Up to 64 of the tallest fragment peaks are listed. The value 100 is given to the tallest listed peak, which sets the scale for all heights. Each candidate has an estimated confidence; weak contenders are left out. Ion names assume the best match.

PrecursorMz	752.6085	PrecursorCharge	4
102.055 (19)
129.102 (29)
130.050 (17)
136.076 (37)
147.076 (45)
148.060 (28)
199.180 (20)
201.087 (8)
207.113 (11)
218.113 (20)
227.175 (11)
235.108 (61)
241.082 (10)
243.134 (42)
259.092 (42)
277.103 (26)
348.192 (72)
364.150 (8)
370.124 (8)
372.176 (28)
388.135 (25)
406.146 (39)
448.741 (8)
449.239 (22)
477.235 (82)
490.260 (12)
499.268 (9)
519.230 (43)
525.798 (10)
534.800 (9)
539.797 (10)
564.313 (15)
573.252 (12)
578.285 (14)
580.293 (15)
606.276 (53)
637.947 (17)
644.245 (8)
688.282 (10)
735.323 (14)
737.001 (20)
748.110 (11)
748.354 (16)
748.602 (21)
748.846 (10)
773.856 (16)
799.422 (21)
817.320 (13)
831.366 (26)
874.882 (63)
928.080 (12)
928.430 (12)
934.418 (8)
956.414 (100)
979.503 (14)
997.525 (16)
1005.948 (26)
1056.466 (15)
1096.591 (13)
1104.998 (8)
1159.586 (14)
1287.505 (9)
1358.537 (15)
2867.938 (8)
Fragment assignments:
  934.418 y8
  1159.586 y10 +PK
  580.293 y10++
  773.856 y13++ +EEE
  831.366 y14++ +D
  874.882 y15++ +S
  956.414 y16++ +Y
  637.947 y16+++
  1005.948 y17++ +V
  1056.466 y18++ +T
  1104.998 y19++ +P
  737.001 y19+++
  227.175 b2 +LL
  799.422 b7
  448.741 b8++ +P
  997.525 b9 +T
  499.268 b9++
  1096.591 b10 +V
  979.503 b9-H2O
  490.260 b9-H2O++
  539.797 b10-H2O++
  199.180 a2
  748.110 p-H2O++++
  748.354 p-NH3++++
  370.124 internal-EEE-H2O
  388.135 internal-EEE
  102.055 Imm-E
  136.076 Imm-Y
  748.602 p-NH3++++ iso1
  748.846 p-NH3++++ iso2
Top hit: LLKEGEEPTVYSDEEEPKDESARKND [0.90]
Chemical formula: C126H199N33O52; Theoretical neutral mass: 3006.3942 Da; Explained intensity: 42%; Bond coverage: 10 of 25; Residues whose order the peaks leave open: K3-E7, P17-K18, D19-D26

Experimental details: The sample was sourced from Homo sapiens. Recorded for this sample: material: prostate tissue (FFPE radical prostatectomy); extract: whole cell protein extract, SAX fractionated; method: Super-SILAC spike-in reference, Q Exactive. Note that fragmentation was by HCD.